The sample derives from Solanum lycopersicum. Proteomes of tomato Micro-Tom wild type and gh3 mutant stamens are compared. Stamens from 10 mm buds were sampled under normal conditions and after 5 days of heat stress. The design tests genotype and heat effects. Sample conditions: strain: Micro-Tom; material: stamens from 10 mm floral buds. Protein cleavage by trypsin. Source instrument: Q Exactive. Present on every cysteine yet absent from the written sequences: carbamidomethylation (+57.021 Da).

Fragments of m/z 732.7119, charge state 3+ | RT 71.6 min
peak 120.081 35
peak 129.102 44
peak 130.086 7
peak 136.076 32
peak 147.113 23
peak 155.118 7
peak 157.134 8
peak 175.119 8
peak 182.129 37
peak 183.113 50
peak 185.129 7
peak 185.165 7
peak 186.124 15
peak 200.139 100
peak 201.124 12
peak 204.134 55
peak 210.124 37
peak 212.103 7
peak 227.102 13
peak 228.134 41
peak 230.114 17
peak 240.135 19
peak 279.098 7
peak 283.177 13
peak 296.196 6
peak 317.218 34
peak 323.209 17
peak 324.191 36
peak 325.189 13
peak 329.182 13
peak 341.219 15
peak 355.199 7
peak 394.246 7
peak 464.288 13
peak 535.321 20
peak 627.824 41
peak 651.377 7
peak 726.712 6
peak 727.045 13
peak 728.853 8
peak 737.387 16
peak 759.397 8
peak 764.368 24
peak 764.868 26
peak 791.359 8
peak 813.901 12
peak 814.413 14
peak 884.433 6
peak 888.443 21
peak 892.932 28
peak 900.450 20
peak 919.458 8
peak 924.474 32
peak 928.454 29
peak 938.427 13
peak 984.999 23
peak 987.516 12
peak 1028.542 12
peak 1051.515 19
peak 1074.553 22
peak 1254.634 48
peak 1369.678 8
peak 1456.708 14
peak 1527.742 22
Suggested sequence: QVIAGTVASDPEKYSDAFLGK
Assignment confidence: 99%
Alternatives: -
Theoretical neutral mass: 2195.1110 Da
Explained intensity: 82%
Backbone bonds with an ion: 16 of 20
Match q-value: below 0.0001
Protein's organism: Solanum lycopersicum
Annotated peaks:
| m/z | ion |
|---|---|
| 120.081 | immonium F |
| 129.102 | y1-H2O |
| 130.086 | y1-NH3 |
| 136.076 | immonium Y |
| 147.113 | y1 |
| 157.134 | internal-IA-CO |
| 183.113 | internal-TV-H2O |
| 185.129 | internal-IA |
| 186.124 | y2-H2O |
| 200.139 | a2 |
| 201.124 | internal-TV |
| 204.134 | y2 |
| 210.124 | b2-H2O |
| 212.103 | internal-AGT-H2O |
| 227.102 | internal-PE |
| 228.134 | b2 |
| 230.114 | internal-AGT |
| 317.218 | y3 |
| 323.209 | b3-H2O |
| 324.191 | b3-NH3 |
| 329.182 | internal-AGTV |
| 341.219 | b3 |
| 355.199 | internal-PEK |
| 394.246 | b4-H2O |
| 464.288 | y4 |
| 535.321 | y5 |
| 627.824 | y11 2+ |
| 651.377 | b7-H2O |
| 726.712 | p-H2O 3+ |
| 727.045 | p-NH3 3+ |
| 728.853 | y13 2+ |
| 737.387 | y7 |
| 764.368 | y14 2+ |
| 764.868 | y14 2+ 13C |
| 813.901 | y15 2+ |
| 884.433 | y17-NH3 2+ |
| 892.932 | y17 2+ |
| 900.450 | y8 |
| 919.458 | y18-H2O 2+ |
| 924.474 | b10-H2O |
| 928.454 | y18 2+ |
| 984.999 | y19 2+ |
| 1028.542 | y9 |
| 1254.634 | y11 |
| 1369.678 | y12 |
| 1456.708 | y13 |
| 1527.742 | y14 |